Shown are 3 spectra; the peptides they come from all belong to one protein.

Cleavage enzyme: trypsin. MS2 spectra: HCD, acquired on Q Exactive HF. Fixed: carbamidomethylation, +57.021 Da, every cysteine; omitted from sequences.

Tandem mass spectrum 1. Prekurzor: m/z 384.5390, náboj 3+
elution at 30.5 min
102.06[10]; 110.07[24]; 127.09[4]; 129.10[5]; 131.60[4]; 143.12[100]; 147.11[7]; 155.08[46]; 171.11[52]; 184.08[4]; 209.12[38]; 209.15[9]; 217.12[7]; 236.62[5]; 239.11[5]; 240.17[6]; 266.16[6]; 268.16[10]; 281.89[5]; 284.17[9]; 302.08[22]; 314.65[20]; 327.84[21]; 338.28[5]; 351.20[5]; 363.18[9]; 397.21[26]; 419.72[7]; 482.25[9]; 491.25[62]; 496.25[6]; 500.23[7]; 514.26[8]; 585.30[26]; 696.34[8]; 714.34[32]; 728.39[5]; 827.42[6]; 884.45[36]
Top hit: VAPGIEAETHK
Confidence in the match: 99%
Labelled peaks:
  147.11 y1
  284.17 y2
  514.26 y4
  585.30 y5
  714.34 y6
  827.42 y7
  884.45 y8
  491.25 y9^2+
  327.84 y9^3+
  171.11 b2
  268.16 b3
  129.10 y1-H2O
  266.16 y2-H2O
  496.25 y4-H2O
  696.34 y6-H2O
  482.25 y9-H2O^2+
  143.12 a2
  240.17 a3
  127.09 internal-PG-CO
  155.08 internal-PG
  239.11 internal-TH
  397.21 internal-PGIE
  102.06 imm(E)
  110.07 imm(H)

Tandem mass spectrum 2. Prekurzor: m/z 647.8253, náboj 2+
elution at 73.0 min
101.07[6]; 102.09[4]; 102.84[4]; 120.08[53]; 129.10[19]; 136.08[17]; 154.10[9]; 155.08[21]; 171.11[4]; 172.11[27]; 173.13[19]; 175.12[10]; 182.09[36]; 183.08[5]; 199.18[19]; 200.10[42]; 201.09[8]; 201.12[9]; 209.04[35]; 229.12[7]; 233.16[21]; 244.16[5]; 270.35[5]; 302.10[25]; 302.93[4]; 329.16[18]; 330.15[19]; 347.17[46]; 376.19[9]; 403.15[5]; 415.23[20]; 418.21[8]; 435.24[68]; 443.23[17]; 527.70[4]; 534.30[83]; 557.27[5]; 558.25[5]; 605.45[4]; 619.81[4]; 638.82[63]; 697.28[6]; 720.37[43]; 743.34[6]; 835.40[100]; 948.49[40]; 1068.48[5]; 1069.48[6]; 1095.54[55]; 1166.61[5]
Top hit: QAFIDADVPYR
Confidence in the match: 99%
Labelled peaks:
  175.12 y1
  435.24 y3
  534.30 y4
  720.37 y6
  835.40 y7
  418.21 y7^2+
  948.49 y8
  1095.54 y9
  1166.61 y10
  200.10 b2
  347.17 b3
  182.09 b2-H2O
  183.08 b2-NH3
  329.16 b3-H2O
  330.15 b3-NH3
  443.23 b4-NH3
  557.27 b5-H2O
  558.25 b5-NH3
  743.34 b7-H2O
  101.07 a1
  172.11 a2
  638.82 precursor-H2O^2+
  201.12 internal-ID-CO
  229.12 internal-ID
  302.10 internal-DAD
  376.19 internal-FID
  120.08 imm(F)
  136.08 imm(Y)

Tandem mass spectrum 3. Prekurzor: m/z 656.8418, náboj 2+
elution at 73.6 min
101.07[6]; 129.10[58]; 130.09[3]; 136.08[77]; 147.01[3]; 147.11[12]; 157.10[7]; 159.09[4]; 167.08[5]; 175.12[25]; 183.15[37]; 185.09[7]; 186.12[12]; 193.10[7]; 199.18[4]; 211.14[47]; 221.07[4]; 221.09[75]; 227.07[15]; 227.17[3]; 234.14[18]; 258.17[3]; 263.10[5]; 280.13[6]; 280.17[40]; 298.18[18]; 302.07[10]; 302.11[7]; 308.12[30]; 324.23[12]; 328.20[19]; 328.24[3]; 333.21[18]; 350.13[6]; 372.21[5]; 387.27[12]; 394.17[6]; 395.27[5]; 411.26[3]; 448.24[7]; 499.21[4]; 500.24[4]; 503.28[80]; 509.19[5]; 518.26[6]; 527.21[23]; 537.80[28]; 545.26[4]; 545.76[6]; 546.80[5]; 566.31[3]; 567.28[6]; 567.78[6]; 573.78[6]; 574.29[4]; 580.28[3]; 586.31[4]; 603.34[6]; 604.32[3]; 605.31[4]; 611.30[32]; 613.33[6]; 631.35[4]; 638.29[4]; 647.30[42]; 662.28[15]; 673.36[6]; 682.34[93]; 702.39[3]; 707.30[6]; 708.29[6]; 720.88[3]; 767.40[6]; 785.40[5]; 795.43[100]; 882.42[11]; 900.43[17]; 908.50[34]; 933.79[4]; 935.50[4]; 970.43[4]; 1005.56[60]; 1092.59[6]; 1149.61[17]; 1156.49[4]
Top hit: YGSPLIAYDVSK
Confidence in the match: 99%
Labelled peaks:
  147.11 y1
  234.14 y2
  333.21 y3
  448.24 y4
  611.30 y5
  682.34 y6
  795.43 y7
  908.50 y8
  1005.56 y9
  503.28 y9^2+
  1092.59 y10
  546.80 y10^2+
  1149.61 y11
  221.09 b2
  308.12 b3
  518.26 b5
  631.35 b6
  702.39 b7
  129.10 y1-H2O
  130.09 y1-NH3
  537.80 y10-H2O^2+
  566.31 y11-H2O^2+
  613.33 b6-H2O
  193.10 a2
  280.13 a3
  603.34 a6
  157.10 internal-SP-CO
  167.08 internal-SP-H2O
  183.15 internal-PL-CO
  185.09 internal-SP
  199.18 internal-LI-CO
  211.14 internal-PL
  227.17 internal-LI
  280.17 internal-SPL-H2O
  298.18 internal-SPL
  324.23 internal-PLI
  350.13 internal-AYD
  411.26 internal-SPLI
  673.36 internal-PLIAYD
  136.08 imm(Y)

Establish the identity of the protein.
Diaminopimelate decarboxylase (lysA, A0A3Q8CTR0, Liquorilactobacillus hordei).

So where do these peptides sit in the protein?
YGSPLIAYDVSK (30-41), QAFIDADVPYR (51-61), VAPGIEAETHK (157-167).

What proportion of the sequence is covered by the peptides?
8% coverage, from 34 of 434 residues.